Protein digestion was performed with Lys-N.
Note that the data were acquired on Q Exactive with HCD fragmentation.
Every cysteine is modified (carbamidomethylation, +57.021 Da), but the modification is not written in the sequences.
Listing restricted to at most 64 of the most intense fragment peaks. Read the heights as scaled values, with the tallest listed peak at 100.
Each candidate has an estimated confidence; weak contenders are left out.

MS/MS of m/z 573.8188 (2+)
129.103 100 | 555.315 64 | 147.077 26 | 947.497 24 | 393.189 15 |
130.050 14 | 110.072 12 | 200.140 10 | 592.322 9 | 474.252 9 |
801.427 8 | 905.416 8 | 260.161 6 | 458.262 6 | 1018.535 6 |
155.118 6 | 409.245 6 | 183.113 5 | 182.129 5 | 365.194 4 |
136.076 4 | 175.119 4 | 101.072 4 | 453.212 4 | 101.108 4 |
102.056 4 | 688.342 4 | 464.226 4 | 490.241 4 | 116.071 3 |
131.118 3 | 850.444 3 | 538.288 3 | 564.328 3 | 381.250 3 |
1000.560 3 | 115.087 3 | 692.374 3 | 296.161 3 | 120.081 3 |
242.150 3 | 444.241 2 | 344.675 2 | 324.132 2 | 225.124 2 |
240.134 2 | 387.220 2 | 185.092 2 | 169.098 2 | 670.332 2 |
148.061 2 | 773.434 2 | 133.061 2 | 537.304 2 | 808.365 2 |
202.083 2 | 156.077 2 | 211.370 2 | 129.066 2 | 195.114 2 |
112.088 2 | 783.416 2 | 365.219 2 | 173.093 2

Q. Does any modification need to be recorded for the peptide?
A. No, nothing to report.

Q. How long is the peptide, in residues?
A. The peptide is 11 residues long.

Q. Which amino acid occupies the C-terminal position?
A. Q, that is, glutamine.

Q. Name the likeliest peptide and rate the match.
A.
- KAPSAHPPTLQ (confidence 99%)

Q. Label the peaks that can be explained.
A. 101.07 immonium Q, 101.11 a1, 110.07 immonium H, 129.07 y1-H2O, 130.05 y1-NH3, 147.08 y1, 169.10 internal AP, 182.13 b2-H2O, 183.11 b2-NH3, 185.09 internal PS, 195.11 internal PP, 200.14 b2, 242.15 y2-H2O, 260.16 y2, 296.16 internal PPT, 393.19 internal PSAH, 409.25 internal PPTL, 444.24 b9^2+, 458.26 y4, 474.25 y9^2+, 490.24 internal PSAHP, 537.30 y5-H2O, 538.29 y5-NH3, 555.32 y5, 564.33 a6, 592.32 b6, 692.37 y6, 850.44 y8, 947.50 y9, 1000.56 b10, 1018.54 y10

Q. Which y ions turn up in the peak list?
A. y1, y2, y4, y5, y6, y8, y9 and y10.

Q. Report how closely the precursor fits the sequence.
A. The calculated m/z comes out at 573.8169, for an error of +3.3 ppm.

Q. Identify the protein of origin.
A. H15 domain-containing protein (BOX15_Mlig032874g1, A0A267F8I0), residues 43 to 53 (other genes whose proteins hold it: 2).

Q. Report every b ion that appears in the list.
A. b2, b6, b9 and b10.